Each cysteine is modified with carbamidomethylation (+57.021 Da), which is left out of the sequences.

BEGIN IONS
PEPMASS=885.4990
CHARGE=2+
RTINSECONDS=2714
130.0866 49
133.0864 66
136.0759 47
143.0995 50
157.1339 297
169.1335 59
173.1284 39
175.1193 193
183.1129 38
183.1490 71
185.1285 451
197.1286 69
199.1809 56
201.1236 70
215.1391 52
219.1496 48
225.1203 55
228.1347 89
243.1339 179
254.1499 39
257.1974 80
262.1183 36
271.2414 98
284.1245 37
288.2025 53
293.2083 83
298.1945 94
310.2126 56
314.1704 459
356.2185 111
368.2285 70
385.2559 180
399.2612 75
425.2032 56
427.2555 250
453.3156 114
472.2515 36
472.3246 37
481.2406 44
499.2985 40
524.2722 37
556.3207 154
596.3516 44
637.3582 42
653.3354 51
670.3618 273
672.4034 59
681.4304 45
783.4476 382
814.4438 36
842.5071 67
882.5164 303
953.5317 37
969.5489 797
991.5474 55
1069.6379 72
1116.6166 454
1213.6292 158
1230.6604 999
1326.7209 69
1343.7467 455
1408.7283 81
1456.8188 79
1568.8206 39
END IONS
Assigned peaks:
- 175.1193: y1 +R
- 288.2025: y2 +I
- 385.2559: y3 +P
- 499.2985: y4 +N
- 556.3207: y5 +G
- 670.3618: y6 +N
- 783.4476: y7 +L
- 882.5164: y8 +V
- 969.5489: y9 +S
- 1116.6166: y10 +F
- 1230.6604: y11 +N
- 1343.7467: y12 +L
- 1456.8188: y13 +L
- 185.1285: b2 +AL
- 314.1704: b3 +E
- 427.2555: b4 +L
- 368.2285: y3-NH3
- 653.3354: y6-NH3
- 1213.6292: y11-NH3
- 1326.7209: y12-NH3
- 637.3582: b6-NH3
- 157.1339: a2
- 399.2612: a4
- 215.1391: LE-CO internal
- 228.1347: LN internal
- 243.1339: LE internal
- 262.1183: NF internal
- 356.2185: LEL internal
Top hit: ALELLNFSVLNGNPIR (confidence 99%)
Formula: C80H132N22O23; Monoisotopic mass: 1768.9836 Da; Error: -0.1 ppm; Intensity explained: 77%; Backbone bonds with an ion: 14 of 15; Protein match: Polyadenylate-binding protein (LOC112289998, A9TLC5); Neutral mass: 1768.983 Da

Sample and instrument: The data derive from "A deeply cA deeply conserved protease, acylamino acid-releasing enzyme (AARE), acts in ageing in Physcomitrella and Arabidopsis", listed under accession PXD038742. Recorded for this sample: organism: Physcomitrella patens. Digestion was done with trypsin. What were the spectra measured on? Q Exactive.